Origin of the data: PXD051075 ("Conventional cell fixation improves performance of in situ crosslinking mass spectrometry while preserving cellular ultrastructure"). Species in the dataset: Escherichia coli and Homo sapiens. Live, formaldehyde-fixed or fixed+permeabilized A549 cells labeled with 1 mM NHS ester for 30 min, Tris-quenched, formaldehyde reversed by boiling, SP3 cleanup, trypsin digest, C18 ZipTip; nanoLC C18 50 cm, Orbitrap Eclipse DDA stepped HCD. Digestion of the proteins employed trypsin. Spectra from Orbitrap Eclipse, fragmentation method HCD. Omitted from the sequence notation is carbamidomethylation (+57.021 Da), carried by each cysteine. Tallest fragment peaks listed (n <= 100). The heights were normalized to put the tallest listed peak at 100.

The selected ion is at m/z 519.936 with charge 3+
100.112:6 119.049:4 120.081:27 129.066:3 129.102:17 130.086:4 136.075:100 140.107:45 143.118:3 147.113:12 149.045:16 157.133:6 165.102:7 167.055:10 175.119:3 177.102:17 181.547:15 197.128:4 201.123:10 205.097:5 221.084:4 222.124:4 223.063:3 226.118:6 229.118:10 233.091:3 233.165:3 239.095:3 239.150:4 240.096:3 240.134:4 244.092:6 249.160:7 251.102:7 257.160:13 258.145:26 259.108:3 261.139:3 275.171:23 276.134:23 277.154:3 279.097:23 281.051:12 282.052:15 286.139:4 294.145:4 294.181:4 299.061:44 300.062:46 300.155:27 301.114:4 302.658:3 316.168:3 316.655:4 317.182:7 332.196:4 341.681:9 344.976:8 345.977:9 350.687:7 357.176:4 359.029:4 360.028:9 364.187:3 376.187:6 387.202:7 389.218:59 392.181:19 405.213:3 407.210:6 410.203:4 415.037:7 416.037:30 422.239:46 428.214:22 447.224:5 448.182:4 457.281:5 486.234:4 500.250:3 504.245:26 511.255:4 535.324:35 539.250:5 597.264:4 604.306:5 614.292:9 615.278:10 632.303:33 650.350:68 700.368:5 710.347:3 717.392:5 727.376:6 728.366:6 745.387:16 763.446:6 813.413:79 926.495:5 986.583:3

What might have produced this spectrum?
GFK[Propionyl]DQIYDIFQK (0.90)

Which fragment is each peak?
immonium F = 120.081, y_1-H2O = 129.102, y_1-NH3 = 130.086, immonium Y = 136.075, y_1 = 147.113, a_2 = 177.102, int(DI-CO) = 201.123, b_2 = 205.097, int(DI) = 229.118, int(DQ) = 244.092, int(IY-CO) = 249.160, int(YD-CO) = 251.102, y_2-H2O = 257.160, y_2-NH3 = 258.145, y_2 = 275.171, int(FQ) = 276.134, int(IY) = 277.154, int(YD) = 279.097, int(K[Propionyl]D) = 300.155, b_5++ = 316.655, int(FK[Propionyl]) = 332.196, int(DQI) = 357.176, int(DIF) = 376.187, b_3 = 389.218, int(IYD) = 392.181, y_3-NH3 = 405.213, y_6++ = 407.210, y_3 = 422.239, int(K[Propionyl]DQ) = 428.214, int(FK[Propionyl]D) = 447.224, b_4-H2O = 486.234, b_4 = 504.245, y_4 = 535.324, int(YDIF) = 539.250, a_5 = 604.306, b_5-H2O = 614.292, b_5-NH3 = 615.278, b_5 = 632.303, y_5 = 650.350, a_6 = 717.392, b_6-H2O = 727.376, b_6-NH3 = 728.366, b_6 = 745.387, y_6 = 813.413, y_7 = 926.495

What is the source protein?
Eukaryotic initiation factor 4A-I (EIF4A1, P60842, Homo sapiens), residues 191 to 202.